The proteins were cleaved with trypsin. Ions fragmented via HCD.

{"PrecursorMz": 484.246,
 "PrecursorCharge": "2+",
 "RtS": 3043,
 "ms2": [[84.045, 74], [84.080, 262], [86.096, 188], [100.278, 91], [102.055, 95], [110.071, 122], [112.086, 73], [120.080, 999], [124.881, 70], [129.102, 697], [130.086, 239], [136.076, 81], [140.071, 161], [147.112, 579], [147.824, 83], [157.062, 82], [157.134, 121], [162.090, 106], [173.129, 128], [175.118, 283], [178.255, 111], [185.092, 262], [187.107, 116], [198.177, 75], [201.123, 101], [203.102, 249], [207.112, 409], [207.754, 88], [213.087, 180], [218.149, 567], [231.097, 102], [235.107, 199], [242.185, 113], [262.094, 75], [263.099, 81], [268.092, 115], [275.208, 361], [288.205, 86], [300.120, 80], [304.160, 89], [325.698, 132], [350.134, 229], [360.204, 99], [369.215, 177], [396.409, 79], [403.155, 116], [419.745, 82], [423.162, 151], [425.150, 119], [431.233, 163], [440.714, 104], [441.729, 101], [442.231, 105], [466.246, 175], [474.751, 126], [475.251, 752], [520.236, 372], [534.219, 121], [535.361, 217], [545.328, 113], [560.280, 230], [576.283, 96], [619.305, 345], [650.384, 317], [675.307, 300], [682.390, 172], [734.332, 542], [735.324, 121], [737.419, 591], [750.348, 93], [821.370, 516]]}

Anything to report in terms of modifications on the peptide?
Yes, it carries acetylation on the N-terminus.

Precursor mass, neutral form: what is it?
The neutral mass is 966.477 Da, from (m/z − 1.00728) × 2.

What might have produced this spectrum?
[+42.0106]-NEHIVDAK, fairly high

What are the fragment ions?
y1+ 147.112; y2+ 218.149; y5+ 545.328; y6+ 682.390; b1+ 157.062; b3+ 423.162; b6+ 750.348; b7+ 821.370; y1-H2O+ 129.102; y1-NH3+ 130.086; y2-NH3+ 201.123; b2-H2O+ 268.092; Imm-E-H2O 84.045; Imm-K-NH3 84.080; Imm-L/I 86.096; Imm-E 102.055; Imm-H 110.071

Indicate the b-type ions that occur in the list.
b1, b3, b6 and b7.

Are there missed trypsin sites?
It has none.

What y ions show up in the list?
y1, y2, y5 and y6.

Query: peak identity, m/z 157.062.
Peak at m/z 157.062, assigned b1+: the first residue (N), charge 1+.